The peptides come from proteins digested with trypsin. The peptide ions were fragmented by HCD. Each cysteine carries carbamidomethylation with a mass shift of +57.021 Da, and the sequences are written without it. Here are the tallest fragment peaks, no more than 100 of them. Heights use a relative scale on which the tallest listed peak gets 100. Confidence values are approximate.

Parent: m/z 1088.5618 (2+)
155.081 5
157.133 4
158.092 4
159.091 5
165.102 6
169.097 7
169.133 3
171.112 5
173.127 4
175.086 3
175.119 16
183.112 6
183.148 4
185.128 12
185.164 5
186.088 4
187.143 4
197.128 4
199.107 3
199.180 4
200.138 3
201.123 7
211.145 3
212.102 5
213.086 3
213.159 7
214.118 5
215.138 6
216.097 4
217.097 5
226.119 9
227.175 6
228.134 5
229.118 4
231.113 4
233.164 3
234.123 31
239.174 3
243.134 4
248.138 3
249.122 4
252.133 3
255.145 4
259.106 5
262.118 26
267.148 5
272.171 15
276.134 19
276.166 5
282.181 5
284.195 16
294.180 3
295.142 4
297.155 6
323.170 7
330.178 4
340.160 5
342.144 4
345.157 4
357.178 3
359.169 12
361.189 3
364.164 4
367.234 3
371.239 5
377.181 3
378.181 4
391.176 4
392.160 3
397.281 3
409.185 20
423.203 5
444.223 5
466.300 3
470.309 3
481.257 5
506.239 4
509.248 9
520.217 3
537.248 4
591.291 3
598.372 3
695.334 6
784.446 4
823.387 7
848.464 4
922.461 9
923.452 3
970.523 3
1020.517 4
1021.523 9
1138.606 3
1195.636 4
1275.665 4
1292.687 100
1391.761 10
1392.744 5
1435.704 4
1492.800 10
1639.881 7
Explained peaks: 155.081 (int(PG)); 158.092 (y1-NH3); 159.091 (imm W); 169.097 (int(PA)); 169.133 (int(VP-CO)); 173.127 (int(TV-CO)); 175.119 (y1); 183.112 (int(TV-H2O)); 197.128 (int(VP)); 200.138 (int(QV-CO)); 201.123 (int(TV)); 226.119 (int(GPA)); 228.134 (int(QV)); 231.113 (int(FT-H2O)); 234.123 (a2); 248.138 (int(FQ-CO)); 249.122 (int(FT)); 252.133 (int(PGP)); 255.145 (y2-NH3); 262.118 (b2); 267.148 (int(FF-CO)); 272.171 (y2); 276.134 (int(FQ)); 295.142 (int(FF)); 323.170 (int(PGPA)); 359.169 (int(QFT-H2O)); 371.239 (y3); 377.181 (int(QFT)); 391.176 (b3-H2O); 392.160 (b3-NH3); 409.185 (b3); 423.203 (int(FFQ)); 470.309 (y4); 509.248 (a4); 520.217 (b4-NH3); 537.248 (b4); 598.372 (y5); 784.446 (y6); 970.523 (y7); 1138.606 (y9); 1195.636 (y10); 1275.665 (y11-NH3); 1292.687 (y11); 1391.761 (y12); 1492.800 (y13); 1639.881 (y14)
Top hit: NFFQFTVPGPAWWQVVPR
Confidence in the match: 0.99
Alternatives: n/a
Modifications: none
Elemental formula: C108H146N26O23
Backbone bonds with an ion: 15 of 17
Neutral mass: 2175.109 Da
Residues the ladder does not order: N1-F2, P10-A11